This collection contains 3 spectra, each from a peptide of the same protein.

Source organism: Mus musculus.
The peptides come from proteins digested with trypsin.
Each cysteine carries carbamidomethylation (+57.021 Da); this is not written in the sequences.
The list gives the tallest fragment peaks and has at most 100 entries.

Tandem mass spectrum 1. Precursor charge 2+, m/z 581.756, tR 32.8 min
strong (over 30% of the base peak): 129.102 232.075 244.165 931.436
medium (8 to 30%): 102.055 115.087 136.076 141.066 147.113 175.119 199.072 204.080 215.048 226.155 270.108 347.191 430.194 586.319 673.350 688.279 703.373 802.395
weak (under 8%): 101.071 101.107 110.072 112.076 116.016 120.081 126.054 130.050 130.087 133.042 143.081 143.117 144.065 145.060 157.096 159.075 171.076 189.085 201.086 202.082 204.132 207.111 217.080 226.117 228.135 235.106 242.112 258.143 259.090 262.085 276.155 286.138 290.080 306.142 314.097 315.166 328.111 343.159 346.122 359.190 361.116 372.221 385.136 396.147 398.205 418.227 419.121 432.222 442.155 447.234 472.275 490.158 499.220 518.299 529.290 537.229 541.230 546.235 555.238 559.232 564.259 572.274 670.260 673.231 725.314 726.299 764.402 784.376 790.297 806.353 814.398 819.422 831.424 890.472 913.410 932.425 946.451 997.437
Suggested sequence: ACEESGGLDPK (prob. 99%)
Interpreted peaks:
- K immonium, 101.107
- E immonium, 102.055
- y1-H2O, 129.102
- y1-NH3, 130.087
- C(cam) immonium, 133.042
- internal SG, 145.060
- y1, 147.113
- internal ES-CO, 189.085
- internal ES-H2O, 199.072
- internal SGG, 202.082
- a2, 204.080
- internal ES, 217.080
- y2-H2O, 226.155
- internal GGL, 228.135
- b2, 232.075
- y2, 244.165
- internal EE, 259.090
- internal CE-CO, 262.085
- internal GLD, 286.138
- internal CE, 290.080
- internal SGGL, 315.166
- internal EES-H2O, 328.111
- internal GGLD, 343.159
- internal EES, 346.122
- y3, 359.190
- b3, 361.116
- internal CEE, 419.121
- y4, 472.275
- b4, 490.158
- y5, 529.290
- y10-H2O++, 537.229
- y10++, 546.235
- y6, 586.319
- b7-H2O, 673.231
- y7, 673.350
- y8-H2O, 784.376
- y8, 802.395
- y9-H2O, 913.410
- y9, 931.436

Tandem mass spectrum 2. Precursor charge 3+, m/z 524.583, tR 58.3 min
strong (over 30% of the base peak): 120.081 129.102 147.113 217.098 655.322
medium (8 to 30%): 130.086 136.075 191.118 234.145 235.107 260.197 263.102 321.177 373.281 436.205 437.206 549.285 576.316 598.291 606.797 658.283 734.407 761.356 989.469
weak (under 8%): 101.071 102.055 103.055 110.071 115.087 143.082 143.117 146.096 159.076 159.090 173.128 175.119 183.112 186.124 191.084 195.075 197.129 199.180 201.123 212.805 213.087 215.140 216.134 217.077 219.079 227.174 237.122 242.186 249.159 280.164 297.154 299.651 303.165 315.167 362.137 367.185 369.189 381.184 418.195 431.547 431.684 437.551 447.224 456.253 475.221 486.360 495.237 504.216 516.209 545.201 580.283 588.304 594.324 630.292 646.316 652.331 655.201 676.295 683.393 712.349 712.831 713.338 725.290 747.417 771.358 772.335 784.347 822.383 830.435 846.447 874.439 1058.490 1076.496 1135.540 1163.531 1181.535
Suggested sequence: FDPDRTQYIDSSK (prob. 99%)
Interpreted peaks:
- Q immonium, 101.071
- F immonium, 120.081
- y1-H2O, 129.102
- y1-NH3, 130.086
- Y immonium, 136.075
- y1, 147.113
- internal DP, 213.087
- y2-H2O, 216.134
- y2, 234.145
- a2, 235.107
- b2, 263.102
- y3-H2O, 303.165
- y3, 321.177
- internal PDR, 369.189
- y4-H2O, 418.195
- y4, 436.205
- y5, 549.285
- y10-NH3++, 598.291
- y10++, 606.797
- y11-H2O++, 646.316
- y11++, 655.322
- y6, 712.349
- y12++, 712.831
- y12++ 13C, 713.338
- internal PDRTQY, 761.356

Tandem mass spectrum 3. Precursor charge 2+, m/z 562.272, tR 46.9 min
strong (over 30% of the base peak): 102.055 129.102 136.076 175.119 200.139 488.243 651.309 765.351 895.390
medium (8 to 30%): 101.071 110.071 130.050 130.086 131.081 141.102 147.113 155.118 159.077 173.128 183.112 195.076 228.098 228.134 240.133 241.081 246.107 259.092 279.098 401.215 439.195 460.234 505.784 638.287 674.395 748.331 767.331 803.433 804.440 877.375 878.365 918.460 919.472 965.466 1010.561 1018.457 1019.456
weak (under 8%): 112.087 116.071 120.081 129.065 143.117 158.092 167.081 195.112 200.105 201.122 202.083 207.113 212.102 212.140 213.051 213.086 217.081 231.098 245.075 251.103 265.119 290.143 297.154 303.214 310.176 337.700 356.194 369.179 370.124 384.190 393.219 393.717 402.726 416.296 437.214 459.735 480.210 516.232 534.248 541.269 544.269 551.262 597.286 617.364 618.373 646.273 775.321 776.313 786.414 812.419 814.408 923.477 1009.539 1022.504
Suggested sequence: TGSLNYSPER (prob. 99%)
Interpreted peaks:
- E immonium, 102.055
- R-NH3 immonium, 112.087
- a2, 131.081
- Y immonium, 136.076
- y1-NH3, 158.092
- b2, 159.077
- y1, 175.119
- b3-H2O, 228.098
- b3, 246.107
- y3-NH3, 384.190
- y3, 401.215
- y4, 488.243
- y5, 651.309
- y6-NH3, 748.331
- y6, 765.351
- y8, 965.466
- y9, 1022.504
Probably mixed in: NIQESNFDR, 2+, precursor 561.76. Ions: b2 228.134, y2 290.143, b3 356.194, y3 437.214, y5 638.287, y6 767.331, y7 895.390

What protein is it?
Sodium channel protein type 7 subunit alpha (Scn7a, B1AYL1).